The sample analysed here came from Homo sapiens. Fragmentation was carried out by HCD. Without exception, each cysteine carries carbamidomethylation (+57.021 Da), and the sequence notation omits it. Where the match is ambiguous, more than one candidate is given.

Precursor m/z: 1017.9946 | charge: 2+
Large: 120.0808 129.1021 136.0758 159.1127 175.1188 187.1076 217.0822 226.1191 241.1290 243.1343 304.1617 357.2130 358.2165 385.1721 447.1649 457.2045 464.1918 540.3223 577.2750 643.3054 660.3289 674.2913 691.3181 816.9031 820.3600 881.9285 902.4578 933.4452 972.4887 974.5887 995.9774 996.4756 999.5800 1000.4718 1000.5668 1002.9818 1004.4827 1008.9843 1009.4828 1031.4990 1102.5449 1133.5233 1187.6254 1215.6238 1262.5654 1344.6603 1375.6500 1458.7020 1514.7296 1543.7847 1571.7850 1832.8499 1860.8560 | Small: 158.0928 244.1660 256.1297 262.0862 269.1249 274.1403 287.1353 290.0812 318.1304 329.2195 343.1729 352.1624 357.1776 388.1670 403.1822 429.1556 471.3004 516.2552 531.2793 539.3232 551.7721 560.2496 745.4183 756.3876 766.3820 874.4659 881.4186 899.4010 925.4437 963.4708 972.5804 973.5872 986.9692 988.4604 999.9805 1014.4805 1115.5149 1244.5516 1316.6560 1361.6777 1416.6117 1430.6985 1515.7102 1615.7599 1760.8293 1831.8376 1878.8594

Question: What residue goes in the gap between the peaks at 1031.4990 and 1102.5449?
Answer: Observed 71.0459, residue mass 71.0371, matched to alanine (A).

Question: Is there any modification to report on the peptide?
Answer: No.

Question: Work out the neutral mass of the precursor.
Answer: 2033.975 Da, i.e. (m/z − 1.00728) × 2.

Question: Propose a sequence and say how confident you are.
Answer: SVSETRLEEALENLCER
Match confidence: high, 99%

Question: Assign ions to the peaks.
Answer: 175.1188 y1, 304.1617 y2, 464.1918 y3, 577.2750 y4, 691.3181 y5, 820.3600 y6, 933.4452 y7, 1004.4827 y8, 1133.5233 y9, 1262.5654 y10, 1375.6500 y11, 766.3820 y12++, 816.9031 y13++, 881.4186 y14++, 187.1076 b2, 274.1403 b3, 403.1822 b4, 660.3289 b6, 902.4578 b8, 1031.4990 b9, 516.2552 b9++, 1102.5449 b10, 551.7721 b10++, 1215.6238 b11, 1344.6603 b12, 1458.7020 b13, 1571.7850 b14, 1860.8560 b16, 158.0928 y1-NH3, 287.1353 y2-NH3, 447.1649 y3-NH3, 560.2496 y4-NH3, 674.2913 y5-NH3, 1115.5149 y9-H2O, 1244.5516 y10-H2O, 1514.7296 y12-NH3, 1615.7599 y13-NH3, 1831.8376 y15-NH3, 256.1297 b3-H2O, 385.1721 b4-H2O, 643.3054 b6-NH3, 756.3876 b7-NH3, 1014.4805 b9-NH3, 159.1127 a2, 874.4659 a8, 1187.6254 a11, 1543.7847 a14, 1008.9843 precursor-H2O++, 1009.4828 precursor-NH3++, 217.0822 internal-SE, 243.1343 internal-LE, 262.0862 internal-CE-CO, 290.0812 internal-CE, 318.1304 internal-SET, 357.1776 internal-LEN, 388.1670 internal-NLC

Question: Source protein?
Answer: Protein canopy homolog 4 (CNPY4, Q8N129), residues 80 to 96.

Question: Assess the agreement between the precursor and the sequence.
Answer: The calculated m/z equals 1017.9917; accordingly, the error equals +2.9 ppm.